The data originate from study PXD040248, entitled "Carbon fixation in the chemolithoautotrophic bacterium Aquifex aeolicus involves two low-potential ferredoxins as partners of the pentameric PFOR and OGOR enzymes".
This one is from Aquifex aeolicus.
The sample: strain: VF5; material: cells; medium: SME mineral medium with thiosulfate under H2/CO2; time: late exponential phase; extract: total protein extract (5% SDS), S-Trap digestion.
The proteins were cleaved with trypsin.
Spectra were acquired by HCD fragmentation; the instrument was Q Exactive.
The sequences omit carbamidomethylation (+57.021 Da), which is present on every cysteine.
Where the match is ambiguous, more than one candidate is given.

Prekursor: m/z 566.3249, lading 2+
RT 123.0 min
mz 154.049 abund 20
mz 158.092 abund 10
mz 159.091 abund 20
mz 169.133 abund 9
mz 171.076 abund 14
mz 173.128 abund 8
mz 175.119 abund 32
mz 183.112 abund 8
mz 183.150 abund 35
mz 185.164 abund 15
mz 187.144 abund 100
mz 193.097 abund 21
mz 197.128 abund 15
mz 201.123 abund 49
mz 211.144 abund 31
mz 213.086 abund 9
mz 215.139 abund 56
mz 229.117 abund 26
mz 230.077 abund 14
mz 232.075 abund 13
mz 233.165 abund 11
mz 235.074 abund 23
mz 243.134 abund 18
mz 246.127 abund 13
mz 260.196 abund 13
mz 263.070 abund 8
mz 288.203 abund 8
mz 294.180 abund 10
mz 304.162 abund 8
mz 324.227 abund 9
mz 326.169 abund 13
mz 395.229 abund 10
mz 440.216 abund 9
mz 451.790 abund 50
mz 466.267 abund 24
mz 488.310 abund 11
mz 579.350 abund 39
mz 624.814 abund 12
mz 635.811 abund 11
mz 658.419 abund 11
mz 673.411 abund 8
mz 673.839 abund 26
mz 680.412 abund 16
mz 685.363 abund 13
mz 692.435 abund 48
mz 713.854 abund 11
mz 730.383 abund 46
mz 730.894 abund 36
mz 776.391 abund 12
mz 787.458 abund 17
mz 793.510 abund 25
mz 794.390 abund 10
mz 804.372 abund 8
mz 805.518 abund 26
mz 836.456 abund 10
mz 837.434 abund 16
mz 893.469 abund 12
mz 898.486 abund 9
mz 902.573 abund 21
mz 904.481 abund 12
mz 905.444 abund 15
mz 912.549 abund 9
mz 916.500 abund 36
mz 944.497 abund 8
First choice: GGDPLILATFK
Conf.: 0.99
Elemental formula: C53H86N12O15; Calculated mass: 1130.6336 Da; Precursor error: +1.5 ppm; Backbone bonds with an ion: 7 of 10; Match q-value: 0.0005; Precursor neutral mass: 1130.635 Da; Peptide ends: one end was not made by the enzyme; Stretches of unproven order: G1-D3, F10-K11
Interpreted peaks:
230.077 b3+
294.180 y2+
395.229 y3+
440.216 b5+
451.790 y8++
466.267 y4+
579.350 y5+
692.435 y6+
805.518 y7+
902.573 y8+